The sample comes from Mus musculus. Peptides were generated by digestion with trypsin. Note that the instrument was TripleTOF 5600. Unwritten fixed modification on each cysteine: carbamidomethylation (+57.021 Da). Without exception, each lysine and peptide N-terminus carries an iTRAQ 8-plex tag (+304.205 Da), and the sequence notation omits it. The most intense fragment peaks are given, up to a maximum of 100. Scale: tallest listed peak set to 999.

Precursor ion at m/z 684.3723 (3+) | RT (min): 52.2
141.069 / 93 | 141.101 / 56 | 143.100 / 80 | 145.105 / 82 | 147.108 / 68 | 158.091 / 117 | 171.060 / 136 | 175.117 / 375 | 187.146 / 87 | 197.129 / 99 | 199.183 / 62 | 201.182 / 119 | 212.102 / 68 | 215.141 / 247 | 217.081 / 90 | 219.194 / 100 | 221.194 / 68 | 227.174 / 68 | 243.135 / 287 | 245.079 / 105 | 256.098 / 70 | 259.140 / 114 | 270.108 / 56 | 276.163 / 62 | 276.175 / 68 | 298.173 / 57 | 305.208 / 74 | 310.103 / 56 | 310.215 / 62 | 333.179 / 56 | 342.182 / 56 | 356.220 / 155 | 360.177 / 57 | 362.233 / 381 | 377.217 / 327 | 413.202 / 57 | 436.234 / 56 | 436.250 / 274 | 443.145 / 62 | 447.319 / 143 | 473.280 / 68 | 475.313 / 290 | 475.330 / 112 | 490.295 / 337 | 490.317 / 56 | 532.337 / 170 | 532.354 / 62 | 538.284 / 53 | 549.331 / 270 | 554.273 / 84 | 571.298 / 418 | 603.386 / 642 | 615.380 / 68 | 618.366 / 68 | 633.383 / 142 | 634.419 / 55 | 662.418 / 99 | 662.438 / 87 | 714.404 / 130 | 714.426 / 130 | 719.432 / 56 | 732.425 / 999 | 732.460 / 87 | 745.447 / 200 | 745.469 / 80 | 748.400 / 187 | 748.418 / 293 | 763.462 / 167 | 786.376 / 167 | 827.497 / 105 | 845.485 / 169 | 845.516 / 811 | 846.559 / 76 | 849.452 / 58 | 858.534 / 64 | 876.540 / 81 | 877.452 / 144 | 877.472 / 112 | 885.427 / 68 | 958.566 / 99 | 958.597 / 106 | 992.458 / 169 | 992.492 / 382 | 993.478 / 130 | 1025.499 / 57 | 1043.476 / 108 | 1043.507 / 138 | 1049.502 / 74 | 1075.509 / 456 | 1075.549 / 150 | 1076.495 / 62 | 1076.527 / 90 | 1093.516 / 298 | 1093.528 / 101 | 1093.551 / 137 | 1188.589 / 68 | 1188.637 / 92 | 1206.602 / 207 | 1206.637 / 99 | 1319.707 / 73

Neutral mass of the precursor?
2050.095 Da. Working: subtract the proton mass 1.00728 from the m/z, then multiply by 3.

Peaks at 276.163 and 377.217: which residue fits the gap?
The spacing of 101.054 matches threonine (T), whose residue mass is 101.048.

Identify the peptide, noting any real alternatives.
GLGTDEDTLIEILTTR - 0.99

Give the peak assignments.
732.425,y6
845.516,y7
603.386,y5
1075.509,b8-H2O
992.492,b7
362.233,b1
175.117,y1
490.295,y4
377.217,y3
748.418,b5
475.313,b2
243.135,int. IE
1206.602,b9
532.337,b3
877.452,b6
447.319,a2
633.383,b4
714.404,y6-H2O
158.091,y1-NH3
259.140,y2-NH3
958.597,y8
827.497,y7-H2O
1093.528,b8
217.081,int. TD
1319.707,b10
227.174,int. LI
473.280,y4-NH3
615.380,b4-H2O
1188.589,b9-H2O
276.163,y2

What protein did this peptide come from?
Annexin A1 (Anxa1, P10107), residues 129 to 144.

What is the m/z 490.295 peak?
It is y4 at m/z 490.295: the last 4 residues (LTTR), charge 1+.

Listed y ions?
y1, y2, y3, y4, y5, y6, y7 and y8.